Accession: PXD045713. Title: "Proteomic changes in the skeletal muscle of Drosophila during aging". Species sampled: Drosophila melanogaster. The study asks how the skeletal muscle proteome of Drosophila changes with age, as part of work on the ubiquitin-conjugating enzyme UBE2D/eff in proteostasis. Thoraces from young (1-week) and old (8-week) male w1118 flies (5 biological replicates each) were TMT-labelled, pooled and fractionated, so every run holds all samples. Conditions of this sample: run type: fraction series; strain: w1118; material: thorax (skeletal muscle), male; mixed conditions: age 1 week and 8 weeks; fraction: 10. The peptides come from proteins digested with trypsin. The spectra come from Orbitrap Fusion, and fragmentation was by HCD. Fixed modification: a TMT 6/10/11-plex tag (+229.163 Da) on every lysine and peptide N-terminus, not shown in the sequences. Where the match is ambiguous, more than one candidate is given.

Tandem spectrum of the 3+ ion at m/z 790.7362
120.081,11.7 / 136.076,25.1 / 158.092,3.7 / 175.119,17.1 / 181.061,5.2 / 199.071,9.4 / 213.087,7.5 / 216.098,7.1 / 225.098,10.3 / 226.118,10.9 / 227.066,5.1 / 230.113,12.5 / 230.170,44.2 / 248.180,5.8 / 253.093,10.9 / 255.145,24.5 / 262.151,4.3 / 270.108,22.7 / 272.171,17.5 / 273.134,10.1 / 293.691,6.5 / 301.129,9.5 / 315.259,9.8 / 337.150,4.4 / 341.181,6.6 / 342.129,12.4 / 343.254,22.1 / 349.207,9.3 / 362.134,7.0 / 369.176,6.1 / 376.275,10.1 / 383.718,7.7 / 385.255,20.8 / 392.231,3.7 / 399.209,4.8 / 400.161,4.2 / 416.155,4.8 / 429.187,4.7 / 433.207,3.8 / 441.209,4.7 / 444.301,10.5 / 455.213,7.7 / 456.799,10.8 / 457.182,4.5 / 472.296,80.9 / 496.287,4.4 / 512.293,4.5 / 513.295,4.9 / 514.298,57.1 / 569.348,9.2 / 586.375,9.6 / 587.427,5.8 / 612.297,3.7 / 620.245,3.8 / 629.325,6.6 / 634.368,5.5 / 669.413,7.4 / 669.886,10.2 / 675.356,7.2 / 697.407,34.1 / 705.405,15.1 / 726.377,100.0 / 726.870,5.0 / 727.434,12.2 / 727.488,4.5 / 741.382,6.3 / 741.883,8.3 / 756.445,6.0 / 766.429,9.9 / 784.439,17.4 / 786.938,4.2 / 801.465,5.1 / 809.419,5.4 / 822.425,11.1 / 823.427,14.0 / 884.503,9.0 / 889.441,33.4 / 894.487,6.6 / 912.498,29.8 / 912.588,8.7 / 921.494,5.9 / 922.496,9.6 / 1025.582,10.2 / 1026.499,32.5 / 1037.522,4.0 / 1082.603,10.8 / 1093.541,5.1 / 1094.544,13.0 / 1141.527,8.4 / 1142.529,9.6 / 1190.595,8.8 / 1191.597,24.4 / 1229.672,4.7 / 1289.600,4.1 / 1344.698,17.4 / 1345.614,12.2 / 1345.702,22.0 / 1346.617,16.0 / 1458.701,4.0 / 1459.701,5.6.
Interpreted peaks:
- 120.081: Imm-F
- 136.076: Imm-Y
- 158.092: y1-NH3
- 175.119: y1
- 213.087: int(PD)
- 216.098: int(QS)
- 225.098: int(DH-CO)
- 226.118: int(PQ)
- 230.170: cleaved tag
- 253.093: int(DH)
- 255.145: y2-NH3
- 272.171: y2
- 273.134: int(HY-CO)
- 301.129: int(HY)
- 315.259: a1
- 342.129: int(PDE)
- 343.254: b1
- 385.255: y3
- 400.161: int(FDH)
- 416.155: int(DHY)
- 433.207: int(LGFD)
- 441.209: int(PQSQ)
- 444.301: a2
- 455.213: int(PDEL)
- 457.182: int(GFDH)
- 472.296: b2
- 496.287: y4-H2O
- 514.298: y4
- 569.348: b3
- 612.297: y5-NH3
- 629.325: y5
- 669.413: a4
- 697.407: b4
- 726.377: y6
- 741.382: b11++
- 741.883: b11++ iso1
- 756.445: a5
- 766.429: b5-H2O
- 784.439: b5
- 884.503: a6
- 889.441: y7
- 894.487: b6-H2O
- 912.498: b6
- 1025.582: b7
- 1026.499: y8
- 1082.603: b8
- 1141.527: y9
- 1142.529: y9 iso1
- 1229.672: b9
- 1344.698: b10
- 1345.614: y11
- 1345.702: b10 iso1
- 1346.617: y11 iso1
- 1458.701: y12
- 1459.701: y12 iso1
Candidate: IEPQSQLGFDHYPDELPR
Est. probability: 99%
Modified residues: only the fixed ones
Chemical formula: C104[13C]4H161N26[15N]O33
Precursor mass error: +0.6 ppm
Backbone bonds with an ion: 17 of 17
Species: Drosophila melanogaster